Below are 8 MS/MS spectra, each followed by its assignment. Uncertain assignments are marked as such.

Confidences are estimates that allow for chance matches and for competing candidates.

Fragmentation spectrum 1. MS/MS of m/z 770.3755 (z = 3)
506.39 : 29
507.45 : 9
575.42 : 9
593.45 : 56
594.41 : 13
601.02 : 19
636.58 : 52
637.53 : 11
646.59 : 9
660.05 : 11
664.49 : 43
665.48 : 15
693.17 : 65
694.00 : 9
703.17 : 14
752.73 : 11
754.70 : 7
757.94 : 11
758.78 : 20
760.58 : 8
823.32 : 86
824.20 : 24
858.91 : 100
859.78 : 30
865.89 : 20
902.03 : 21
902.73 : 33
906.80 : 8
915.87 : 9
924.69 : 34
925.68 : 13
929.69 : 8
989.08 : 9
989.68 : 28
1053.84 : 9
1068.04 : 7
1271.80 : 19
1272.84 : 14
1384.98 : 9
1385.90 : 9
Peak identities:
ion	m/z
y4	506.39
y5 +S	593.45
y6 +A	664.49
y18 2+	989.08
b8	929.69
b11 2+ +AEA	601.02
b12 +A	1271.80
b12 2+	636.58
b13 +L	1384.98
b13 2+	693.17
b15 2+ +FL	823.32
b16 2+ +A	858.91
b17 2+ +S	902.03
y5-H2O	575.42
y7-NH3	760.58
y8-H2O	906.80
y19-H2O 2+	1053.84
y8 or y17 2+	924.69
y4 isotope	507.45
y5 isotope	594.41
y6 isotope	665.48
b12 isotope	1272.84
b13 isotope	1385.90
Candidates:
1) ALM[Oxidation]EPEEIAEAALFLASDESR selected as M+1, probability 90%
Matched intensity: 71% | Cleavages seen: 8 of 20 | Species: Selaginella moellendorffii | Order not fixed by the main ion series: A1-M3, E4-I8, A9-A11, F14-L15, D18-R21

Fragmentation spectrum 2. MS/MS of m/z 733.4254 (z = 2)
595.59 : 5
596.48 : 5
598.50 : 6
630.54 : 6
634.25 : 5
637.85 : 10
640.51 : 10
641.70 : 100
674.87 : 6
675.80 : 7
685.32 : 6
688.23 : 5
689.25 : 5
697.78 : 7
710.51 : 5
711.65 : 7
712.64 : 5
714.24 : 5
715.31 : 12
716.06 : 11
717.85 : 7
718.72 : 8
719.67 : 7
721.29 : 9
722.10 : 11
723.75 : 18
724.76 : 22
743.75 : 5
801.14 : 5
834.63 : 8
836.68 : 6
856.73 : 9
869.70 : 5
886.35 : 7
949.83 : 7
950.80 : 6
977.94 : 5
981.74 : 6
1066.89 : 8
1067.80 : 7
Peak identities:
ion	m/z
y5	630.54
y6 +L	743.75
y7 +L	856.73
y12 2+	641.70
b8	723.75
b9 +L	836.68
b10 +L	949.83
precursor-H2O 2+	724.76
Candidates:
1) ALPDGGVLLLENVR, probability 35%

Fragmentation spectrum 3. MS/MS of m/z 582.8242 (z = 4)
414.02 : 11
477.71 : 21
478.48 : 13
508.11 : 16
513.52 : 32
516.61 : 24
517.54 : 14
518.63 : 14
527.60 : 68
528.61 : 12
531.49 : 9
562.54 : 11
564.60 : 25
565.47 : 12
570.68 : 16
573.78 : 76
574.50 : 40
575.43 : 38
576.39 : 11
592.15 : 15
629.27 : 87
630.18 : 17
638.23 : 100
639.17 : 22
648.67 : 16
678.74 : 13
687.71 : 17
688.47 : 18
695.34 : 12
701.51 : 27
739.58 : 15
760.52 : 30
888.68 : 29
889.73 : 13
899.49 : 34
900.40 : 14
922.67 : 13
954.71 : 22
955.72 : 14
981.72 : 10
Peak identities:
ion	m/z
y5	531.49
y10 2+	573.78
y11 2+ +E	638.23
y12 2+ +V	687.71
b8 2+	477.71
b9 2+ +V	527.60
b10 2+ +E	592.15
b11 2+ +I	648.67
b15 2+	899.49
Candidates:
1) LLLHGEQYVEIYKPLPTSAR selected as M+1, probability 30%
2) LLLHGEQ[Deamidated]YVEIYKPLPTSAR, probability 5%

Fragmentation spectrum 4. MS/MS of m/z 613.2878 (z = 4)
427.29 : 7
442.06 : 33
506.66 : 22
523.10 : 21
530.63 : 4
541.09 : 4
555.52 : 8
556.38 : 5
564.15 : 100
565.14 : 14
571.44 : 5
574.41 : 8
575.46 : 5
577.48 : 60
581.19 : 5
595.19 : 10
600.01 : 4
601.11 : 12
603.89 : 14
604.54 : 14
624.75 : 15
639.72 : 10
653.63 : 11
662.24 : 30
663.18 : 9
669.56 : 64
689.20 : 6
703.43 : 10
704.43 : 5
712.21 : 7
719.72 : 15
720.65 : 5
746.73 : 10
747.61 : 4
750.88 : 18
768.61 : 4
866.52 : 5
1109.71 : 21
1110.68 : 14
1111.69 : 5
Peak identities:
ion	m/z
y19 3+	712.21
b4-H2O	427.29
b8 2+ or y10 2+	506.66
y11 2+ or b9 2+	564.15
b11 2+ or y13 2+	662.24
b12 2+ or y14 2+	719.72
Candidates:
1) EADEFEYKDPVDGSVASHQGIR selected as M+1, probability 75%

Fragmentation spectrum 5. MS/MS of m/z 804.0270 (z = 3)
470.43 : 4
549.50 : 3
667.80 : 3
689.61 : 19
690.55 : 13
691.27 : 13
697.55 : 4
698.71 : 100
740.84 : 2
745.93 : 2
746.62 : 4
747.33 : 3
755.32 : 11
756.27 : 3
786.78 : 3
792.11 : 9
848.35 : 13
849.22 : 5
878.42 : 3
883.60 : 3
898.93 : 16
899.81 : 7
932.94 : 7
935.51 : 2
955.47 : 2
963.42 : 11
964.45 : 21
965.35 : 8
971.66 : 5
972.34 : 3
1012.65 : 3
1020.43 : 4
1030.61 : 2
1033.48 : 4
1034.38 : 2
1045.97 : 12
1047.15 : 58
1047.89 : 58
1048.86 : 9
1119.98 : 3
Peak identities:
ion	m/z
y11 2+	691.27
y12 2+ +E	755.32
y13 2+ +W	848.35
y14 2+ +T	898.93
y15 2+ +M	964.45
y16 2+ +Y	1045.97
Candidates:
1) GNFYMTWEPGQPYWQPHN[Deamidated]R selected as M+1, probability 30%
2) GNFYMTWEPGQ[Deamidated]PYWQPHNR selected as M+1, probability 15%
3) GNFYMTWEPGQPYWQ[Deamidated]PHNR selected as M+1, probability 5%

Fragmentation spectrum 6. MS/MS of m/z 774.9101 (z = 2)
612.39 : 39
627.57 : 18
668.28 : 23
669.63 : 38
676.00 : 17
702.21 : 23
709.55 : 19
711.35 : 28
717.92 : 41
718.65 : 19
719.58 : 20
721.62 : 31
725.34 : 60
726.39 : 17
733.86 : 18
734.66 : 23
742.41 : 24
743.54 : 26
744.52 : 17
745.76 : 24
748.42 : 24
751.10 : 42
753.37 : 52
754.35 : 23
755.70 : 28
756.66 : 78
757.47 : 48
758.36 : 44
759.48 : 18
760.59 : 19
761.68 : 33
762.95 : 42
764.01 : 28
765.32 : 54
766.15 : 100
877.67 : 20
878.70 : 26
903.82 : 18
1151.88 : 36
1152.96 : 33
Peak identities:
ion	m/z
y6	668.28
y11	1151.88
y13 2+ +DA	669.63
y14 2+ +P	717.92
precursor-H2O 2+	765.32
y11 isotope	1152.96
Candidates:
1) IPDAPGAEEHALTVK selected as M+1, probability 55%

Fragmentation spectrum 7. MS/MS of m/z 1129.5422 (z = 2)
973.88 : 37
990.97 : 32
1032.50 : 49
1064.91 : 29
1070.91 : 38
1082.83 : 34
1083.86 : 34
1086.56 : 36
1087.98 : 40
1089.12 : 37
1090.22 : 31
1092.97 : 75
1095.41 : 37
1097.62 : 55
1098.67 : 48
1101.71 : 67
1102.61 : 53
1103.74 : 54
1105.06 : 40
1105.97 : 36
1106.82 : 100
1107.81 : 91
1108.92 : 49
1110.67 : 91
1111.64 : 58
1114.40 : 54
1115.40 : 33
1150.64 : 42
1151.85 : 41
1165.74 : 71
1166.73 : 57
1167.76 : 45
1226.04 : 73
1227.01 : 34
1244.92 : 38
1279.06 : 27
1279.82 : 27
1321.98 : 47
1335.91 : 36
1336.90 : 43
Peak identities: none
Candidates: none found

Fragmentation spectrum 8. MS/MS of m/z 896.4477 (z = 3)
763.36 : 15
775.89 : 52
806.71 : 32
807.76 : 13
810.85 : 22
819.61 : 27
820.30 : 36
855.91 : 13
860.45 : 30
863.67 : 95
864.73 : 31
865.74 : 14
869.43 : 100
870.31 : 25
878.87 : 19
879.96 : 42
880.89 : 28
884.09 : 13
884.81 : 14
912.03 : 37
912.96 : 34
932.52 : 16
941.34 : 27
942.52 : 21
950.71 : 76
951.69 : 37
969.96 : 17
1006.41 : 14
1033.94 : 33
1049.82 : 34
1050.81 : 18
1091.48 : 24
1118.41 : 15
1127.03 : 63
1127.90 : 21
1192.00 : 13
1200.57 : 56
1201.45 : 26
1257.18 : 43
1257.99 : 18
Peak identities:
ion	m/z
y7	806.71
y8 +G	863.67
y9 +S	950.71
y10 +V	1049.82
b18 2+	819.61
b19 2+ +V	869.43
b21 2+ +SG	941.34
b22 2+ +G	969.96
b23 2+ +Q	1033.94
b24 2+ +D	1091.48
b25 2+ +A	1127.03
y7 isotope	807.76
y8 isotope	864.73
y9 isotope	951.69
y10 isotope	1050.81
Candidates:
1) GAHPGGVSGLAFADASELVSGGQDAFLR selected as M+1, probability 90%
Matched intensity: 50% | Cleavages seen: 8 of 27 | Species: Selaginella moellendorffii | Order not fixed by the main ion series: G1-L18, F26-R28

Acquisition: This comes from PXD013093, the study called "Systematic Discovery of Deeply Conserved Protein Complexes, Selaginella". The biological material was derived from Selaginella moellendorffii. Digestion of the proteins employed trypsin. Analysis was carried out on Orbitrap Fusion Lumos. Low-resolution MS/MS; allow 0.5 m/z on fragment masses.